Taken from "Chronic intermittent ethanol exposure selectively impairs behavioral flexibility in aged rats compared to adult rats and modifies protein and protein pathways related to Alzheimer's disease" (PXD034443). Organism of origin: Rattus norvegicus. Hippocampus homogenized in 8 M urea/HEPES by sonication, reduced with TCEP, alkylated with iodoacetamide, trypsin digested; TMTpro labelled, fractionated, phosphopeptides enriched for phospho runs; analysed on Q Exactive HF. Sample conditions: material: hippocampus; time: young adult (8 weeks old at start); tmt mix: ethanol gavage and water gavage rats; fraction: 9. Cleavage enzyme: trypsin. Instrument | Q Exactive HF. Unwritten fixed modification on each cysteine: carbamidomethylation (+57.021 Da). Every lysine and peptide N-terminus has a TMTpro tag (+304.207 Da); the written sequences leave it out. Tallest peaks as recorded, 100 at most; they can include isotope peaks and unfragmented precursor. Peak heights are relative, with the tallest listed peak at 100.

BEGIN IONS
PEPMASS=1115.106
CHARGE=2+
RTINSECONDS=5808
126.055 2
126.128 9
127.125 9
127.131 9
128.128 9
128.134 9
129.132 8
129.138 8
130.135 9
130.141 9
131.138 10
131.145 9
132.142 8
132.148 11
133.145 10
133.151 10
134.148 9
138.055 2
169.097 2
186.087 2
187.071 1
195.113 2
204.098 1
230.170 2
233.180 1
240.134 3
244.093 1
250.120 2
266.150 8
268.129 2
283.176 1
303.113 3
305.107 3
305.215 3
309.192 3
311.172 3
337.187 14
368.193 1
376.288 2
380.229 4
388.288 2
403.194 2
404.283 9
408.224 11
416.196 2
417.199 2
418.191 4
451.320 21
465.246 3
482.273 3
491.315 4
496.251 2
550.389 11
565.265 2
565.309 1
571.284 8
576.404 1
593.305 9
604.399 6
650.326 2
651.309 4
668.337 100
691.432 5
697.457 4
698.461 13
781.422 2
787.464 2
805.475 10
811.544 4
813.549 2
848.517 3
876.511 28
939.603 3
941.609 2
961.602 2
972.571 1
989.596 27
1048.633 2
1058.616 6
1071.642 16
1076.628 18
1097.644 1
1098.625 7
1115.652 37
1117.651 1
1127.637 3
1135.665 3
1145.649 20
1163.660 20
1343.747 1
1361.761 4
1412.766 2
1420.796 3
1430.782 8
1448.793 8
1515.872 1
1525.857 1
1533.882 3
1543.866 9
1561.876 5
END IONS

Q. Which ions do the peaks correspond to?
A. y2 +QG 204.098; y5 +AAG 403.194; y7 +PA 571.284; y8 +P 668.337; y9 +L 781.422; b1 +V 404.283; b2 +S 491.315; b3 +L 604.399; b4 +S 691.432; b5 +N 805.475; b6 +A 876.511; b7 +L 989.596; b8 +S 1076.628; b9 +S 1163.660; b11 +PT 1361.761; b12 +S 1448.793; b13 +L 1561.876; y2-H2O 186.087; y2-NH3 187.071; y3-NH3 244.093; y8-NH3 651.309; b5-H2O 787.464; b7-NH3 972.571; b8-H2O 1058.616; b9-H2O 1145.649; b11-H2O 1343.747; b12-H2O 1430.782; b13-H2O 1543.866; a1 376.288; a3 576.404; a6 848.517; a7 961.602; a8 1048.633; a9 1135.665; a12 1420.796; a13 1533.882; int PA 169.097; int PP 195.113; int PAA 240.134; int PPA 266.150; int PAAA 311.172; int PPAA 337.187; int PAAAG 368.193; int PPAAA 408.224; int PPAAAG 465.246; int PAAAGQ 496.251; cleaved tag 305.215; reporter 126.128; reporter 127.125; reporter 127.131; reporter 128.128; reporter 128.134; reporter 129.132; reporter 129.138; reporter 130.135; reporter 130.141; reporter 131.138; reporter 131.145; reporter 132.142; reporter 132.148; reporter 133.145; reporter 133.151; reporter 134.148

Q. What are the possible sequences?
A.
- VSLSNALSSPTSLPPAAAGQG - 99%